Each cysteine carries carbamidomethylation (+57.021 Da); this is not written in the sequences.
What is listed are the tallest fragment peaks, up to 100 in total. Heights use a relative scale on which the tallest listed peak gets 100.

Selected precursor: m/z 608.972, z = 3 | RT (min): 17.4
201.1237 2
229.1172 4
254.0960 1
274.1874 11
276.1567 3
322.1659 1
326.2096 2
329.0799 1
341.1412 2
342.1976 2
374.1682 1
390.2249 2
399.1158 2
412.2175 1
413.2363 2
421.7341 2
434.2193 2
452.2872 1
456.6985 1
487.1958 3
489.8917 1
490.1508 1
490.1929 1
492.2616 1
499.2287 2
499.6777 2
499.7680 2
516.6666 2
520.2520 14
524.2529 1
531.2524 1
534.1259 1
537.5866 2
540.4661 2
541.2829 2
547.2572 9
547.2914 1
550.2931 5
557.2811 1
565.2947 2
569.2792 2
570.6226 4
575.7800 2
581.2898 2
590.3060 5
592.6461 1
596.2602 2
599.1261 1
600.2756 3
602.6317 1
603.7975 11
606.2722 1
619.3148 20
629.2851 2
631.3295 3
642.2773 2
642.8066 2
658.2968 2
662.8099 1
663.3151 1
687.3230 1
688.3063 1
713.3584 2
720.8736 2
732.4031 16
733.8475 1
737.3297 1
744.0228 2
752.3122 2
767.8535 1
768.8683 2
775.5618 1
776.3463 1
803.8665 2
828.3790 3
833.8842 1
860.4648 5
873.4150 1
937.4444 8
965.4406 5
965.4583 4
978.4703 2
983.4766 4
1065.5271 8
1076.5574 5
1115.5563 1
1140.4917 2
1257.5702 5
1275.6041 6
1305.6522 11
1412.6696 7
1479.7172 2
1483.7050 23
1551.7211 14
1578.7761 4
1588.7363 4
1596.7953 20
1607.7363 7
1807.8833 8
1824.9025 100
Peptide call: DLLAHYDHQIVMDVR
P(correct): 99%
Elemental formula: C80H125N23O24S; Calculated mass: 1823.8989 Da; Share of listed intensity explained: 66%; Backbone bonds with an ion: 11 of 14; From protein: Iron transport multicopper oxidase FET5 (FET5, P43561); Organism: Saccharomyces cerevisiae; Neutral mass: 1823.894 Da
Peaks accounted for: 274.1874 -> y2; 520.2520 -> y4; 619.3148 -> y5; 732.4031 -> y6; 860.4648 -> y7; 1275.6041 -> y10; 1412.6696 -> y11; 1483.7050 -> y12; 1596.7953 -> y13; 229.1172 -> b2; 342.1976 -> b3; 413.2363 -> b4; 550.2931 -> b5; 713.3584 -> b6; 828.3790 -> b7; 965.4406 -> b8; 547.2572 -> b9++; 603.7975 -> b10++; 1305.6522 -> b11; 1551.7211 -> b13; 421.7341 -> y7-H2O++; 733.8475 -> y12-NH3++; 1578.7761 -> y13-H2O; 767.8535 -> b13-NH3++; 201.1237 -> a2; 937.4444 -> a8; 1824.9025 -> precursor

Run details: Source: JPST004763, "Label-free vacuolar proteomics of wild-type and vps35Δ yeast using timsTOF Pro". Sample organism: Saccharomyces cerevisiae. Proteolysis was carried out with trypsin. Spectra were acquired on timsTOF Pro.